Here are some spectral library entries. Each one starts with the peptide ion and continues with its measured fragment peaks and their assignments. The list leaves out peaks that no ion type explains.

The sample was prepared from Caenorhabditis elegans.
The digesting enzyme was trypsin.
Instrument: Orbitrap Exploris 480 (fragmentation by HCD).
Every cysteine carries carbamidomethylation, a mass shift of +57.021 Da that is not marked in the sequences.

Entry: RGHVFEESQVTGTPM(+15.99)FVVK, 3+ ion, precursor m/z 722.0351
147.112	27	y1
216.097	21	internal-SQ
246.179	24	y2
351.190	20	b3
363.688	35	b6²⁺
368.701	21	y6²⁺
422.263	16	a4
428.204	86	b7²⁺
450.255	59	b4
462.720	46	b8-H2O²⁺
471.726	58	b8²⁺
526.745	99	b9-H2O²⁺
535.751	77	b9²⁺
585.287	31	b10²⁺
597.324	40	b5
672.406	23	y6-CH4SO
698.371	14	a6
726.365	40	b6
736.403	68	y6
830.471	35	y8-CH4SO
855.408	48	b7
894.469	68	y8
924.428	30	b8-H2O
931.526	46	y9-CH4SO
942.449	40	b8
977.503	16	y9-H2O
995.515	100	y9
1042.500	21	a9
1070.492	99	b9
1094.585	24	y10
1169.576	22	b10
Certainty: 0.99

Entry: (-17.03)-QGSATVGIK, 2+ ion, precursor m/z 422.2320
129.101	69	y1-H2O
130.085	45	y1-NH3
147.112	100	y1
169.060	22	b2
256.091	18	b3
258.144	24	internal-TVG
317.216	83	y3
329.197	19	y7-H2O²⁺
410.167	43	b5-H2O
416.284	49	y4
517.334	91	y5
588.367	22	y6
Certainty: 0.99